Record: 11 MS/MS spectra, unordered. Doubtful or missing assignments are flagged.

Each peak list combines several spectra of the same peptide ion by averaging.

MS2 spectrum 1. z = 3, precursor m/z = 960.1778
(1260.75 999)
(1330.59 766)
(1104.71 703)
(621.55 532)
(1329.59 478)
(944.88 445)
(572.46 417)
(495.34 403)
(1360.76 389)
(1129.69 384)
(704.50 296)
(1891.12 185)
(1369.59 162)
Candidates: {"(+304.21)-GGADVTVASVETQVGVDAC(+57.02)HGIK(+304.21)": "tentative, 60%"}
Peak labels: 1260.75 y9; 1104.71 y7; 621.55 y3; 495.34 y6(2+); 1129.69 b20(2+); 704.50 b5

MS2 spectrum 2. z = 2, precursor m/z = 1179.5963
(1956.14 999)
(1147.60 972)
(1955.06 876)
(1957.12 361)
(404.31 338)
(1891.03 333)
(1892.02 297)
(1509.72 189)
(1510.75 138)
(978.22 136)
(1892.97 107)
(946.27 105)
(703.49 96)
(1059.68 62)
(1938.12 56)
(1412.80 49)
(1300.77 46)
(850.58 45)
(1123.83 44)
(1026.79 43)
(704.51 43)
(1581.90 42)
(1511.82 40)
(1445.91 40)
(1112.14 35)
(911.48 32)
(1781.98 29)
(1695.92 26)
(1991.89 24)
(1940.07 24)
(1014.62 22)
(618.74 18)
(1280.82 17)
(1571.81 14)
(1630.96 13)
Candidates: {"(+304.21)-VPYNAPLIQFSSWM(+15.99)GGDR": "tentative, 60%", "(+304.21)-VPYNAPLIQFSSW(+15.99)MGGDR": "speculative, 30%"}
Peak labels (first sequence): 1955.06 y17 or b14; 404.31 b1 or y4; 1509.72 y13; 1510.75 y13 M+1; 978.22 y17(2+); 1059.68 b7; 1938.12 b14-NH3; 1412.80 y12; 1300.77 b9; 911.48 y8

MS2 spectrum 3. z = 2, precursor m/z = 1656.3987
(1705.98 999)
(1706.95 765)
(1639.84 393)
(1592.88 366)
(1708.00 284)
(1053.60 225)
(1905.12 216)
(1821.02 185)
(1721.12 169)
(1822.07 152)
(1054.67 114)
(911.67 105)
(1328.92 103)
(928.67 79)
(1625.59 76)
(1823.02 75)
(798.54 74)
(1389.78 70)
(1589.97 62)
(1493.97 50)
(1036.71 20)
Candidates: {"(+304.21)-LNPLVSSLSLYDIANTPGVAADVGHINTR": "good, 90%"}
Bonds covered: 7 of 28
Order not shown by the fragments: L1-S6, S7-L10, A14-N15, T16-V19, A20-R29
Peak labels: 1705.98 y17; 1706.95 y17 M+1; 1592.88 y16; 1053.60 y10; 1905.12 b15; 1821.02 y18; 1822.07 y18 M+1; 1054.67 y10 M+1; 911.67 b6-NH3 or y8; 1328.92 b10; 928.67 b6; 1389.78 y14-H2O; 1589.97 b12-NH3; 1036.71 y10-NH3

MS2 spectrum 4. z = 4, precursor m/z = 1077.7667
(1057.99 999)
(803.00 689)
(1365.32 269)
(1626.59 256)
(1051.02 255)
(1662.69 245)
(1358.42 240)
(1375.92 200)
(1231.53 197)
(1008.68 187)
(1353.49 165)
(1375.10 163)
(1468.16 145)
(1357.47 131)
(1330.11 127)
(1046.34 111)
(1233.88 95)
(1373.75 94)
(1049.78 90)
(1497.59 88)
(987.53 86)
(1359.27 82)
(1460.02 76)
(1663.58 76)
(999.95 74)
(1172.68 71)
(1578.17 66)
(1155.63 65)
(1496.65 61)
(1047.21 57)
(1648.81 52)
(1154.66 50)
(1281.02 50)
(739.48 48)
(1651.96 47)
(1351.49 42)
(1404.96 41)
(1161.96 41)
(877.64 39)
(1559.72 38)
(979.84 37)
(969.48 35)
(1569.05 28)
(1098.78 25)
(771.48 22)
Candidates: {"(+304.21)-AANNNPQGTK(+304.21)PNSLVC(+57.02)ANC(+57.02)EGEGC(+57.02)VAC(+57.02)SQC(+57.02)K(+304.21)": "good, 90%"}
Bonds covered: 8 of 30
Protein match: Protein BUNDLE SHEATH DEFECTIVE 2, chloroplastic (BSD2, Q9SN73)
Residues: 57-87
Order not shown by the fragments: A1-T9, P11-V15, C16-E20, G21-E22, C24-V25, A26-S28, Q29-K31
Peak labels: 1057.99 b15(2+); 803.00 b10(2+); 1626.59 b25(2+); 1008.68 b14(2+) or y15-H2O(2+); 1375.10 b20(2+); 1468.16 b22(2+); 1046.34 y22(3+); 1373.75 y9; 1172.68 b9; 1155.63 b9-NH3; 1496.65 b23(2+); 1154.66 b9-H2O; 739.48 y3; 1559.72 y11; 969.48 y5-NH3; 1569.05 y22(2+)

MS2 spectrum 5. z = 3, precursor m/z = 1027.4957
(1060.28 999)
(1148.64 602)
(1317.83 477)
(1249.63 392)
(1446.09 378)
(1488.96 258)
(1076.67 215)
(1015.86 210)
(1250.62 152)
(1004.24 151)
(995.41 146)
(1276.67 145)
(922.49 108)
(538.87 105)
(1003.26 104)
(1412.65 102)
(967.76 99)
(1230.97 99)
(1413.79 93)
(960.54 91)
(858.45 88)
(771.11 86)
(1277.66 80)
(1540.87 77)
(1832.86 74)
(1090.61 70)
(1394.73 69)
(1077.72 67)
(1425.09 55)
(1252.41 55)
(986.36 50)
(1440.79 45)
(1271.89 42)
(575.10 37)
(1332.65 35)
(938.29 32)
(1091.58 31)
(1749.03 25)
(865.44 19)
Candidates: {"(+304.21)-NIM(+15.99)ENPAWYTQYTPYQAEISQGR": "good, 85%"}
Bonds covered: 10 of 22
Order not shown by the fragments: N1-N5, P6-A7, Y9-T10, Y15-I19, S20-Q21, G22-R23
Peak labels: 1148.64 y10; 1317.83 b19(2+); 1249.63 y11; 1015.86 b14(2+); 1250.62 y11 M+1; 1276.67 b8; 922.49 b5; 1412.65 y12; 1413.79 y12 M+1; 771.11 y13(2+); 1277.66 b8 M+1; 1090.61 b7; 1394.73 y12-H2O; 1425.09 b21(2+); 1252.41 b18-H2O(2+); 575.10 y10(2+); 1091.58 b7 M+1

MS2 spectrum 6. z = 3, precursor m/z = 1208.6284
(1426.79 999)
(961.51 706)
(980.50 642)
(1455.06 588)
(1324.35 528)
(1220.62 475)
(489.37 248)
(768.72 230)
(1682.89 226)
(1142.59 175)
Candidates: {"(+304.21)-ESEELSPPSQIVDLLEQPEGGANALNINSLR": "tentative, 60%"}
Peak labels: 961.51 b6-H2O; 1455.06 b25(2+); 489.37 y4; 768.72 y15-H2O(2+); 1682.89 y16; 1142.59 y11

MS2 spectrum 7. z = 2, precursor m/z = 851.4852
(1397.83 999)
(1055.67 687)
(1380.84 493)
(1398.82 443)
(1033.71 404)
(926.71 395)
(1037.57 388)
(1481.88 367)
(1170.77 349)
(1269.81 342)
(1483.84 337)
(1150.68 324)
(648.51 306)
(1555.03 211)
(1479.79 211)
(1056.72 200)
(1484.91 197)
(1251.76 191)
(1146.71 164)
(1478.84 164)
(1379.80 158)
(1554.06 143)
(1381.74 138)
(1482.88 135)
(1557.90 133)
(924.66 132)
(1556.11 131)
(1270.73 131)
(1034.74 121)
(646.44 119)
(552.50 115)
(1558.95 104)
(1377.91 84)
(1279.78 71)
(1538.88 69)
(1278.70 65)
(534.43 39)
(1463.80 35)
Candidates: {"(+304.21)-QVDEFLNTK(+304.21)": "firm, 98%"}
Bonds covered: 6 of 8
Protein match: Rhodanese-like domain-containing protein 4, chloroplastic (STR4, Q9M158)
Residues: 329-337
Order not shown by the fragments: F5-N7
Peak labels: 1055.67 y6; 926.71 y5; 1170.77 y7; 1269.81 y8; 1150.68 b7; 648.51 y3-H2O; 1056.72 y6 M+1; 1251.76 b8; 1270.73 y8 M+1; 552.50 y2; 534.43 y2-H2O

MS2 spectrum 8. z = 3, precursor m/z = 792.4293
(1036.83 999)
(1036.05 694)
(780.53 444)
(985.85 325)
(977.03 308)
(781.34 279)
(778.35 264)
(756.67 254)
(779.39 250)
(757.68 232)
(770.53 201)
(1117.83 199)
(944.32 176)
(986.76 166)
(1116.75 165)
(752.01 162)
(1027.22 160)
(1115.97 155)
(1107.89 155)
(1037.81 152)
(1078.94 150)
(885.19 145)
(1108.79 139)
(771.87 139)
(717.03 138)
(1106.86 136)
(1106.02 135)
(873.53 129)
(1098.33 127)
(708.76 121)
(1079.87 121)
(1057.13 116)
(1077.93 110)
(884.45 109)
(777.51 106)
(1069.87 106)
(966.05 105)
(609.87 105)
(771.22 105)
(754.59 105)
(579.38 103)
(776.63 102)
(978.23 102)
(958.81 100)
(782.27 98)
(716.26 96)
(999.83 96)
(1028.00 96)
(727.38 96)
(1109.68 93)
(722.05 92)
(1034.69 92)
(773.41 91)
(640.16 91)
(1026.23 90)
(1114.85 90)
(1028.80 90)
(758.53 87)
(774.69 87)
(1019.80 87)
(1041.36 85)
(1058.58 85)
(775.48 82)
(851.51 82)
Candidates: {"(+304.21)-TW(+15.99)GGRPENVNAAQTTLLAR": "good, 90%"}
Bonds covered: 6 of 18
Protein match: Fructose-bisphosphate aldolase 2, chloroplastic (FBA2, Q944G9)
Residues: 348-366
Order not shown by the fragments: G3-N8, N10-A11, A12-Q13, T14-R19
Peak labels: 985.85 y18(2+); 752.01 b11(2+); 873.53 y8; 884.45 y17(2+); 579.38 y11(2+); 1058.58 y10; 851.51 b13(2+)

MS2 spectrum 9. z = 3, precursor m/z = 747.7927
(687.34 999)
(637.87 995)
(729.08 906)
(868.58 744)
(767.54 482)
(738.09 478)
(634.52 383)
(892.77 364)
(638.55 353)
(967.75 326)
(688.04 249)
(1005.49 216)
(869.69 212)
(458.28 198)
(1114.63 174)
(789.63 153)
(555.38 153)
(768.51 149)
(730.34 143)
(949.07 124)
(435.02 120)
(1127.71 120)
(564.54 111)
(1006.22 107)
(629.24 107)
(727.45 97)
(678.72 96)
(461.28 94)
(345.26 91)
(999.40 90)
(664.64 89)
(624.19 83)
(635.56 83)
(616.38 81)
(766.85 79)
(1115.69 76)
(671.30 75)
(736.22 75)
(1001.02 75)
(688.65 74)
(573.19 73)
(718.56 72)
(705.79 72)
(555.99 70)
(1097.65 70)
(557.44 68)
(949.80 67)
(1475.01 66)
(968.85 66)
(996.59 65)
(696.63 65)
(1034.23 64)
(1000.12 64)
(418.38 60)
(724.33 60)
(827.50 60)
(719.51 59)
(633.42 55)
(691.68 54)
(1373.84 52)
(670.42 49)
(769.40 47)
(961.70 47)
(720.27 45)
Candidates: {"(+304.21)-GVINTPLQFVTPLVILGR": "firm, 99%"}
Bonds covered: 12 of 17
Protein match: Cinnamyl alcohol dehydrogenase 4 (CAD4, P48523)
Residues: 276-293
Order not shown by the fragments: G1-V2, I3-T5, P6-L7, P12-L13
Peak labels: 687.34 b10(2+); 637.87 b9(2+); 729.08 b11-H2O(2+); 868.58 y8; 767.54 y7; 738.09 b11(2+); 892.77 b14(2+); 967.75 y9; 1005.49 b16(2+); 869.69 y8 M+1; 458.28 y4; 1114.63 y10; 789.63 b5; 768.51 y7 M+1; 949.07 b15(2+); 435.02 y8(2+); 1127.71 b8; 564.54 b8(2+); 727.45 y13(2+); 678.72 y12(2+) or b10-H2O(2+); 461.28 b2; 345.26 y3; 999.40 b7; 1115.69 y10 M+1; 1097.65 y10-NH3; 557.44 y5; 1475.01 b11; 968.85 y9 M+1; 996.59 b16-H2O(2+); 1034.23 b17(2+); 1373.84 b10

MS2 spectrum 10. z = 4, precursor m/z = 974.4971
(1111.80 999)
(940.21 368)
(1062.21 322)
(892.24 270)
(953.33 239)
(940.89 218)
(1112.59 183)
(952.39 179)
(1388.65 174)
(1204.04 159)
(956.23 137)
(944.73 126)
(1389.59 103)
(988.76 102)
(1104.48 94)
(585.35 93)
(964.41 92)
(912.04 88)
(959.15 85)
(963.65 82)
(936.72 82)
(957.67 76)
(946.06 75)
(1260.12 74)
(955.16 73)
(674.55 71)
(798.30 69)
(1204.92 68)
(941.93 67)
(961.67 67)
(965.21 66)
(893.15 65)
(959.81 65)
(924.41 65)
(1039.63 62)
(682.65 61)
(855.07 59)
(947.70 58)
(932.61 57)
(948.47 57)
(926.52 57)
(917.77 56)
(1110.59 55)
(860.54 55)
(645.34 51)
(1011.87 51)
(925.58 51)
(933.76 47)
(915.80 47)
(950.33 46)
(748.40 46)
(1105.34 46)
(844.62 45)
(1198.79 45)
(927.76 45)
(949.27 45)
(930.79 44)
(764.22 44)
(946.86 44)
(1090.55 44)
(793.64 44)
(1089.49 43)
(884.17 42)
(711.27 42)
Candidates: {"(+304.21)-EDDVYIAPAQVVTQAAFVPEAPLTTTDYPAMPVA": "tentative, 60%"}
Peak labels: 1111.80 b18(2+); 1062.21 b17(2+); 1388.65 b10-H2O; 1389.59 b10-H2O M+1; 988.76 b16(2+); 585.35 y6; 964.41 y9; 1039.63 b6; 926.52 b5; 1110.59 b7; 748.40 y7

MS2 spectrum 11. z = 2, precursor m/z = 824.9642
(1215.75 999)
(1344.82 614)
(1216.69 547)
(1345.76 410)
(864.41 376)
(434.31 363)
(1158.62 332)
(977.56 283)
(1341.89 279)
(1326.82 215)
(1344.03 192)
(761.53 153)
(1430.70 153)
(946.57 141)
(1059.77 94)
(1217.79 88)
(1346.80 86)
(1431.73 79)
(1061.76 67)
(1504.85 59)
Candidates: {"(+304.21)-EGPFELPLSSIR": "good, 90%"}
Bonds covered: 5 of 11
Order not shown by the fragments: F4-E5, P7-R12
Peak labels: 1215.75 y11; 1216.69 y11 M+1; 864.41 b5; 434.31 b1; 1158.62 y10; 977.56 b6; 1061.76 y9

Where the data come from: The sample material stems from Arabidopsis thaliana. Fragmentation method: CID. The fragment scans are low resolution (about ±0.5 m/z).